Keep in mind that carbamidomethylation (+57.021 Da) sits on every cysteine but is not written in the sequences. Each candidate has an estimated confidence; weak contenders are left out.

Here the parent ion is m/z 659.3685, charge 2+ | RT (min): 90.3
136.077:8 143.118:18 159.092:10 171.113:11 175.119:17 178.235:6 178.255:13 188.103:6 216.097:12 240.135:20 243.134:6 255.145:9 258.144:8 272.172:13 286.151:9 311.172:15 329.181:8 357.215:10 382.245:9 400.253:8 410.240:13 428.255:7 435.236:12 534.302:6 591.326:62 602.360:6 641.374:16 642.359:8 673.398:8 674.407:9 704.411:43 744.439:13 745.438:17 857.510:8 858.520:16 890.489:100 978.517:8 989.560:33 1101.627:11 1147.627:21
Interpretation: GLGTVWLGVYPR, 99%
Bond coverage: 9 of 11 | Protein's organism: Moorella thermoacetica | Observed mass: 1316.722 Da | Order not shown by the fragments: G1-L2, G3-T4
Peak identities: 175.119 y(1)+; 272.172 y(2)+; 435.236 y(3)+; 534.302 y(4)+; 591.326 y(5)+; 704.411 y(6)+; 890.489 y(7)+; 989.560 y(8)+; 1147.627 y(10)+; 171.113 b(2)+; 329.181 b(4)+; 428.255 b(5)+; 255.145 y(2)-NH3+; 311.172 b(4)-H2O+; 410.240 b(5)-H2O+; 143.118 a(2)+; 400.253 a(5)+; 240.135 internal-GTV-H2O; 258.144 internal-GTV; 136.077 immonium Y; 159.092 immonium W

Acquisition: Species: Moorella thermoacetica ATCC 39073. Sample details: strain: ATCC 39073. Proteolysis: trypsin. Which instrument and fragmentation? Orbitrap Fusion Lumos and HCD.